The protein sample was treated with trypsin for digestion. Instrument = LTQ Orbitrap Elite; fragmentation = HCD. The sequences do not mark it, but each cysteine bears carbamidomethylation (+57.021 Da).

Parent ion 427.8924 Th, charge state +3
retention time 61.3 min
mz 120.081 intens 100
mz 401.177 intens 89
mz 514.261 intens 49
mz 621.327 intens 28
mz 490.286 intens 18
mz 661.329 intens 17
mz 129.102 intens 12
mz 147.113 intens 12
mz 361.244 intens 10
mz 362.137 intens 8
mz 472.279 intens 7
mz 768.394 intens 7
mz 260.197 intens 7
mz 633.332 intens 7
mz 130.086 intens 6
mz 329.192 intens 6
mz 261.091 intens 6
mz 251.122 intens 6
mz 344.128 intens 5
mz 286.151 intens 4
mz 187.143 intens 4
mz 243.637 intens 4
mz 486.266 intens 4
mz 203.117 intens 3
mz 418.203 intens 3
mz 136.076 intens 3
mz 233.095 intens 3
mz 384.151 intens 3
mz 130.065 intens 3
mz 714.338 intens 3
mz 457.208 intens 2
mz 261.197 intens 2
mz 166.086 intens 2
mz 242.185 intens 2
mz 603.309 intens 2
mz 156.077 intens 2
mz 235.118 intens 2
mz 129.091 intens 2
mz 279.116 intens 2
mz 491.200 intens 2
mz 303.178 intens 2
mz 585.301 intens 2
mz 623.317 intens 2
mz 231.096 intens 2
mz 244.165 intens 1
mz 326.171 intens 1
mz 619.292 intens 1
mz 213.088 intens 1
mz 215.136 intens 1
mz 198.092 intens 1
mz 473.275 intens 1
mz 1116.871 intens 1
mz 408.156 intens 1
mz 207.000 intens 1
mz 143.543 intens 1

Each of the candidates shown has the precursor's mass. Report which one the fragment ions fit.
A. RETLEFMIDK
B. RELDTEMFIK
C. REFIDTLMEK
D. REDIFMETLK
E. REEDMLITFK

D
Number of matched b and y ions: 2 for A, 5 for B, 4 for C, 10 for D and 2 for E.

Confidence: highly likely, 90%
Ions assigned:
- 120.081: immonium F
- 129.102: y1-H2O+
- 130.086: y1-NH3+
- 147.113: y1+
- 213.088: int. ET-H2O
- 231.096: int. ET
- 233.095: int. ME-CO
- 242.185: y2-H2O+
- 251.122: int. FM-CO
- 260.197: y2+
- 261.091: int. ME
- 279.116: int. FM
- 286.151: b2+
- 344.128: int. MET-H2O
- 361.244: y3+
- 362.137: int. MET
- 384.151: b3-NH3+
- 401.177: b3+
- 408.156: int. FME
- 472.279: y4-H2O+
- 486.266: a4+
- 490.286: y4+
- 514.261: b4+
- 621.327: y5+
- 633.332: a5+
- 661.329: b5+
- 768.394: y6+